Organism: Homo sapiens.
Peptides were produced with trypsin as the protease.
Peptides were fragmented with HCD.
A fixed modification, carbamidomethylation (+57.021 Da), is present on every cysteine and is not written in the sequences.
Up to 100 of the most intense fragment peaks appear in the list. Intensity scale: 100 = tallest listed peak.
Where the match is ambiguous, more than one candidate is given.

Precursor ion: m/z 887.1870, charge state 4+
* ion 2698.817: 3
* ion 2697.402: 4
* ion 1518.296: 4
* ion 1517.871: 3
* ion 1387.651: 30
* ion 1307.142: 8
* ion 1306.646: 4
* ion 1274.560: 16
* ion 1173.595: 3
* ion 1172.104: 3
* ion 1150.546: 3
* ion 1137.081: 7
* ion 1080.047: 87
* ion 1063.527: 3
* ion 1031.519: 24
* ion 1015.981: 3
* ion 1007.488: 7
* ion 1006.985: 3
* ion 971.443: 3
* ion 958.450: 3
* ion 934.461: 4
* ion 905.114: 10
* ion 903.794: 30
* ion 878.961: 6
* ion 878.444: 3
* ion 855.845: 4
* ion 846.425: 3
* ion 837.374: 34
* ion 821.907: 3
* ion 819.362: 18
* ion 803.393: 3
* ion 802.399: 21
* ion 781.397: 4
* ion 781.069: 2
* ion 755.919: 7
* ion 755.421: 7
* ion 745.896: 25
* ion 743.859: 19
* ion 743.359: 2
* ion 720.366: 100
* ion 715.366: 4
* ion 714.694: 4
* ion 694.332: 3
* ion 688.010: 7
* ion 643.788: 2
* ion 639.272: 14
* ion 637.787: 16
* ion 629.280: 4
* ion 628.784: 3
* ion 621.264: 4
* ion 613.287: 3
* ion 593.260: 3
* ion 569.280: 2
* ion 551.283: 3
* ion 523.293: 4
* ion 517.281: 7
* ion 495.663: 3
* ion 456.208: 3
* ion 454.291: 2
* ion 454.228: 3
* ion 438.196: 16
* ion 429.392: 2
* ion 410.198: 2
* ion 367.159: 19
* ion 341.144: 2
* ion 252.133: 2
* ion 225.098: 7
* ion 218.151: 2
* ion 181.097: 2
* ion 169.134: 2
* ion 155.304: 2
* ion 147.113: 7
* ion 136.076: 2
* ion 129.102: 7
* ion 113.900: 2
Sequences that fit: {"HSPTSEPTPPGDALPPVSSPHTHRGYQPTPAMAK": "90%"}
Mods: none; Molecular formula: C155H237N45O49S; Monoisotopic mass: 3544.7158 Da; Precursor error: +0.9 ppm; Bonds covered: 13 of 33; Organism: Homo sapiens; Observed mass: 3544.719 Da
Marked peaks: 129.102 is y1-18, 136.076 is imm Y, 147.113 is y1, 218.151 is y2, 225.098 is b2, 252.133 is internal PPG, 341.144 is internal PGDA, 367.159 is internal PPGD, 438.196 is internal PPGDA, 454.228 is internal PGDAL, 517.281 is y5, 551.283 is internal PPGDAL, 593.260 is b12-18^2, 613.287 is internal PTSEPT, 621.264 is b6-18, 628.784 is b13-18^2, 637.787 is b13^2, 639.272 is b6, 688.010 is y19^3, 694.332 is b14^2, 720.366 is y20^3, 819.362 is b8-18, 837.374 is b8, 846.425 is y15^2, 903.794 is y26^3, 1031.519 is y19^2, 1063.527 is y10, 1080.047 is y20^2, 1172.104 is y22^2, 1274.560 is b13, 1306.646 is y25^2, 1307.142 is y25^2+i, 1387.651 is b14